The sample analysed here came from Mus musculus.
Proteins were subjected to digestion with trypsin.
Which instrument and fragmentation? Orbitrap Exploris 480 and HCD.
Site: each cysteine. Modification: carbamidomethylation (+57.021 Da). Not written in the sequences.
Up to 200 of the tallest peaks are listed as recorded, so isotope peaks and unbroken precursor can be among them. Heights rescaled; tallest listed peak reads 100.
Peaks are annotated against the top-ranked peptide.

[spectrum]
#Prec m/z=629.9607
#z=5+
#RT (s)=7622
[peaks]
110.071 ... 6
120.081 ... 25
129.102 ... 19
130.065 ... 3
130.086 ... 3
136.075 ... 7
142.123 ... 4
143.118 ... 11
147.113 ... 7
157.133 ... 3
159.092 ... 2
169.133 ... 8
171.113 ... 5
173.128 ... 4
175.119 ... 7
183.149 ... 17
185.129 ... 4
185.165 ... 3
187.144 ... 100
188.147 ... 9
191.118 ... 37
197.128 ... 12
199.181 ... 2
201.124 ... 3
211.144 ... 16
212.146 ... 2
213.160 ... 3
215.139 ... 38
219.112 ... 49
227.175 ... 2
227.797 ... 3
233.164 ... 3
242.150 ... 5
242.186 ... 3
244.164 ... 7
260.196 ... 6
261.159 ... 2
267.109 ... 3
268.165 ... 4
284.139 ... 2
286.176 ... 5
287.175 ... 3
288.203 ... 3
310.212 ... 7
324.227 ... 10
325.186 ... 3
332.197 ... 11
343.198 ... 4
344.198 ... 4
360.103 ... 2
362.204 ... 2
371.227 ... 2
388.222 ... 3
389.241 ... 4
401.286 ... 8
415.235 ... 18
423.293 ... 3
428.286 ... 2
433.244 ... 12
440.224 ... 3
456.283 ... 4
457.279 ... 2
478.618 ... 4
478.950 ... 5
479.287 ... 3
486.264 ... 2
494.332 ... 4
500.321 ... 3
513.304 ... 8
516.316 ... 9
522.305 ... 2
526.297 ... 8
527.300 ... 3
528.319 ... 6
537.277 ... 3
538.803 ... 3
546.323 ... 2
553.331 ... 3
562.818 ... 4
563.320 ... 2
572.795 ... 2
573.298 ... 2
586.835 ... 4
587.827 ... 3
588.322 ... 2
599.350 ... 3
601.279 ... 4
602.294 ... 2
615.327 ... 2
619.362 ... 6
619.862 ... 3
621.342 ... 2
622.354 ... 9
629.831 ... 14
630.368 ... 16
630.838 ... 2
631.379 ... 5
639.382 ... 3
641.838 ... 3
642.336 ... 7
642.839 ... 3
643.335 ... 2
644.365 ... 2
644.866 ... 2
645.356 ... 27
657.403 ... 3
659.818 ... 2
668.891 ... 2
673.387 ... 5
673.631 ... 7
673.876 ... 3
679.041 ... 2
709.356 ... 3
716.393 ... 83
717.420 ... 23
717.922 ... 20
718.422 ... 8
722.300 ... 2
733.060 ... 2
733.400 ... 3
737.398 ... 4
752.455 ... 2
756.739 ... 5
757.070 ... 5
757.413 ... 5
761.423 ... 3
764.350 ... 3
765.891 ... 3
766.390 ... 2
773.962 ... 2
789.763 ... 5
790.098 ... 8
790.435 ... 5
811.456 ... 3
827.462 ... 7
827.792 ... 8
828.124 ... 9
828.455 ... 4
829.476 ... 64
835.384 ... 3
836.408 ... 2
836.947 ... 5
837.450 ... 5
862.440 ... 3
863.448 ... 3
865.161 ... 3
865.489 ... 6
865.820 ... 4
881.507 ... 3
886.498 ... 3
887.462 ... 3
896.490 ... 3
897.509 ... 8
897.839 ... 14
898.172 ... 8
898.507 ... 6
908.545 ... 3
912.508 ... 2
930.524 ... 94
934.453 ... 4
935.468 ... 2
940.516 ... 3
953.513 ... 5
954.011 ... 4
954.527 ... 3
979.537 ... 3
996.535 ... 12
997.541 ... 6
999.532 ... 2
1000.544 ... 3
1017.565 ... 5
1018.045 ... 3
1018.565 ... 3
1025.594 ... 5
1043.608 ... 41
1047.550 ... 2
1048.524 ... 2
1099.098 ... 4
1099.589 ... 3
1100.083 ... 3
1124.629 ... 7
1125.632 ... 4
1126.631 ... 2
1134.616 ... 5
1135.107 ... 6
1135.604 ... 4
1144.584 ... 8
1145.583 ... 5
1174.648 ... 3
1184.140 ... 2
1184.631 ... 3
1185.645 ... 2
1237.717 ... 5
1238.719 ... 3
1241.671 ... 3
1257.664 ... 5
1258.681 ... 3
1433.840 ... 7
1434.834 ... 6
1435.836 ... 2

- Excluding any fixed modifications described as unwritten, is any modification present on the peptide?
  No modifications to list.

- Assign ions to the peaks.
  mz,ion
110.071,Imm-H
129.102,y1-H2O
130.086,y1-NH3
136.075,Imm-Y
147.113,y1
187.144,a2
188.147,a2 iso1
197.128,b2-H2O
215.139,b2
242.150,int LAG
242.186,y2-H2O
260.196,y2
268.165,b3-H2O
286.176,b3
310.212,int IPV
324.227,int LPL
325.186,b4-H2O
343.198,b4
360.103,int DDE
371.227,y3-H2O
389.241,y3
428.286,a5
456.283,b5
478.618,y12^3
478.950,y12^3 iso1
479.287,y12^3 iso2
494.332,int PLLVA
516.316,y13^3
526.297,y4
527.300,y4 iso1
553.331,b6
562.818,y9^2
563.320,y9^2 iso1
619.362,y10^2
619.862,y10^2 iso1
622.354,y5-NH3
639.382,y5
657.403,int PLLVAY
668.891,y11^2
717.420,y12^2
717.922,y12^2 iso1
718.422,y12^2 iso2
733.060,y18^3
733.400,y18^3 iso1
752.455,y6
756.739,y19^3
757.070,y19^3 iso1
773.962,y13^2
789.763,y20^3
790.098,y20^3 iso1
790.435,y20^3 iso2
827.462,y21^3
827.792,y21^3 iso1
828.124,y21^3 iso2
828.455,y21^3 iso3
829.476,y14-H2O^2
865.161,y22^3
865.489,y22^3 iso1
865.820,y22^3 iso2
881.507,y7
896.490,b17-H2O^2
897.509,y23^3
897.839,y23^3 iso1
898.172,y23^3 iso2
898.507,y23^3 iso3
953.513,y16^2
954.011,y16^2 iso1
996.535,y8
997.541,y8 iso1
1000.544,b27^3
1017.565,y17^2
1099.098,y18^2
1124.629,y9
1125.632,y9 iso1
1126.631,y9 iso2
1134.616,y19^2
1184.140,y20^2
1184.631,y20^2 iso1
1237.717,y10
1238.719,y10 iso1
1433.840,y12
1434.834,y12 iso1
1435.836,y12 iso2

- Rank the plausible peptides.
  {"TLAGLPLLVAYKDDEIPVLKDELIHELK": "99%"}

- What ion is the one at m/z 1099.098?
  What appears at m/z 1099.098 is y18^2, namely the last 18 residues (YKDDEIPVLKDELIHELK), charge 2+.

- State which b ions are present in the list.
  b2, b3, b4, b5, b6 and b27.